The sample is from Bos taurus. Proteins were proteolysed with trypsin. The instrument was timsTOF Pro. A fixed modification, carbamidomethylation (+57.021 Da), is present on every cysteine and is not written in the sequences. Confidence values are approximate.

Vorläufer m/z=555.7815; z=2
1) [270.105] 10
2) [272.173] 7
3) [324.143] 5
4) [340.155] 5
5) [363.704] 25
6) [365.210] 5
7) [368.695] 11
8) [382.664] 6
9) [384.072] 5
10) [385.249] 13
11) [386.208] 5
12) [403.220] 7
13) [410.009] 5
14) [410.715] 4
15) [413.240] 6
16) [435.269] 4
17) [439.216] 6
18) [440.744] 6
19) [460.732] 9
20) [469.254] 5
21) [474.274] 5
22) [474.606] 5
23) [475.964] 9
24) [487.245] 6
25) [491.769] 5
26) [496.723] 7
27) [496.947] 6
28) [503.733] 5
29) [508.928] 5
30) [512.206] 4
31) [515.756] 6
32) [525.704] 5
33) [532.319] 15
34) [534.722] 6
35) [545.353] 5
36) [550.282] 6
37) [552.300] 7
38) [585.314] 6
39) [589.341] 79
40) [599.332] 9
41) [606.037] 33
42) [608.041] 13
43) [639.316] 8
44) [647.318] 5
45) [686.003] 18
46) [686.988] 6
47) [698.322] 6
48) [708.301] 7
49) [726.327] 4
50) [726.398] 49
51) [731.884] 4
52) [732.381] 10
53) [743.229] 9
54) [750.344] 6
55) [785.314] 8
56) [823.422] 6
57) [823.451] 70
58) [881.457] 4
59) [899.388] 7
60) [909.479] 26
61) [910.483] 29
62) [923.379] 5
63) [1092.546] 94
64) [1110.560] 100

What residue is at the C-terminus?
Arginine (R).

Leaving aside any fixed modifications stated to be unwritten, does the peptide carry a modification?
No.

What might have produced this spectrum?
EASPHGFLPR
Match confidence: 0.99

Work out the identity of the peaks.
b3-H2O = 270.105, y2 = 272.173, y6 2+ = 363.704, y3 = 385.249, y4 = 532.319, y5 = 589.341, b7-H2O = 708.301, y6 = 726.398, y7 = 823.451, y8 = 910.483, precursor = 1110.560

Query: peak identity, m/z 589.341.
The ion at m/z 589.341 is y5, corresponding to the last 5 residues (GFLPR), charge 1+.

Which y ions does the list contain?
y2, y3, y4, y5, y6, y7 and y8.

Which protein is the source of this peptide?
Cystathionine gamma-lyase (CTH, Q58DW2), residues 5 to 14 (not unique: other genes encoding it, 1).

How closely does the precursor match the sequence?
Taking 555.7882 as the calculated m/z, the error equals -12.0 ppm.